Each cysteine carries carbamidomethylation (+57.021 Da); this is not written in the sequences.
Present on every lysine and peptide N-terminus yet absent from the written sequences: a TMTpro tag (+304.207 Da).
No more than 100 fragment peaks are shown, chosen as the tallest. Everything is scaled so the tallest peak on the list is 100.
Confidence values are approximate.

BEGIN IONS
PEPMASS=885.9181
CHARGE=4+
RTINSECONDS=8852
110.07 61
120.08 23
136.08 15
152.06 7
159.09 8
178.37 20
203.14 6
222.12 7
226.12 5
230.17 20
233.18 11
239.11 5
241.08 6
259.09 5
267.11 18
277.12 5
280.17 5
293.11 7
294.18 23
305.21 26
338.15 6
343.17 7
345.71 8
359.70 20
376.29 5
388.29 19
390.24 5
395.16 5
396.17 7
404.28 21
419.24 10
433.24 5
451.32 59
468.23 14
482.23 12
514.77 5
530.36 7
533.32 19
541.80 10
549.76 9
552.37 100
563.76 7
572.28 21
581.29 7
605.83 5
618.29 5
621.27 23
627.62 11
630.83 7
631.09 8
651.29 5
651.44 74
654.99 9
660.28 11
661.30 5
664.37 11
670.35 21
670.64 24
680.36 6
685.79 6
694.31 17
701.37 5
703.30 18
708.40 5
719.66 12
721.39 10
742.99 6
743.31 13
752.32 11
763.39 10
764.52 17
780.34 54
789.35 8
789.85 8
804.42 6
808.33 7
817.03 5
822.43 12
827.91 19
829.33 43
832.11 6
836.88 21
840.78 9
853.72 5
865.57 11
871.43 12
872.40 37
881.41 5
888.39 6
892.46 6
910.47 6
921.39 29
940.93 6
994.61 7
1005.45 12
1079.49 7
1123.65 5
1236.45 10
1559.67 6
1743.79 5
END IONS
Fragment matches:
451.32	y1 +K
552.37	y2 +T
651.44	y3 +V
764.52	y4 +I
865.57	y5 +T
994.61	y6 +E
1123.65	y7 +E
343.17	b3++ +RGS(ph)
482.23	b5++ +MF
563.76	b6++ +Y
621.27	b7++ +D
685.79	b8++ +E
743.31	b9++ +D
829.33	b11++ +GD
921.39	b13++ +LA
660.28	b14+++ +H
703.30	b15+++ +E
752.32	b16+++ +F
294.18	b3-H3PO4++
359.70	b4-H3PO4++
433.24	b5-H3PO4++
514.77	b6-H3PO4++
572.28	b7-H3PO4++
694.31	b9-H3PO4++
1559.67	b11-H3PO4
780.34	b11-H3PO4++
836.88	b12-H3PO4++
1743.79	b13-H3PO4
872.40	b13-H3PO4++
940.93	b14-H3PO4++
1005.45	b15-H3PO4++
239.11	internal HE-CO
241.08	internal EE-H2O
259.09	internal EE
267.11	internal HE
277.12	internal EF
293.11	internal YE
338.15	internal AHE
110.07	H immonium
120.08	F immonium
136.08	Y immonium
305.21	tag ion
Possible identities:
1. RGS(ph)MFYDEDGDLAHEFYEETIVTK (prob. 0.99)
Modified residues: phosphorylation on S3
Error: -0.6 ppm
Cleavages seen: 18 of 23
Precursor neutral mass: 3539.643 Da
Order not shown by the fragments: R1-S3, M4-F5, G10-D11, L12-A13

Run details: The sample derives from Mus musculus. Proteolysis: trypsin. Spectra were acquired by HCD fragmentation; the instrument was Orbitrap Fusion Lumos.